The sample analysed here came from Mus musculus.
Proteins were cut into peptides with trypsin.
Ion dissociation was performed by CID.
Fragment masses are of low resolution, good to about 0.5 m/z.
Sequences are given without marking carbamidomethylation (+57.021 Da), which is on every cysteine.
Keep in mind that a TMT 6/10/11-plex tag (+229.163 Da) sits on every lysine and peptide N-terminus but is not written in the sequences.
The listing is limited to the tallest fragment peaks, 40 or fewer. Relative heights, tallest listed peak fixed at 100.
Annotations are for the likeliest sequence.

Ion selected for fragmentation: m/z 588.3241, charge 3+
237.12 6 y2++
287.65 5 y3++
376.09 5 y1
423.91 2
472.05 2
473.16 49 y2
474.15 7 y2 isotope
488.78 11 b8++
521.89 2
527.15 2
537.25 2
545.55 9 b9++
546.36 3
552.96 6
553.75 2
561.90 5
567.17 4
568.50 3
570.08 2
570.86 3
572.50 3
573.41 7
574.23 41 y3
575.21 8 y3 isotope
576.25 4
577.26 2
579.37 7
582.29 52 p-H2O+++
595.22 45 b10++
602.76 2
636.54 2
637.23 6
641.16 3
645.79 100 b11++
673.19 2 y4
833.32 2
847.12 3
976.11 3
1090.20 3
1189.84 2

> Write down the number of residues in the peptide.
The peptide has 13 residues.

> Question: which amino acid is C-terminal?
Lysine, i.e. K.

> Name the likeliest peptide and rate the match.
AGSSSDLENVTPK
Confidence: 99%

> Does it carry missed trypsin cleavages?
None.

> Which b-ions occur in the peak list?
b8, b9, b10 and b11.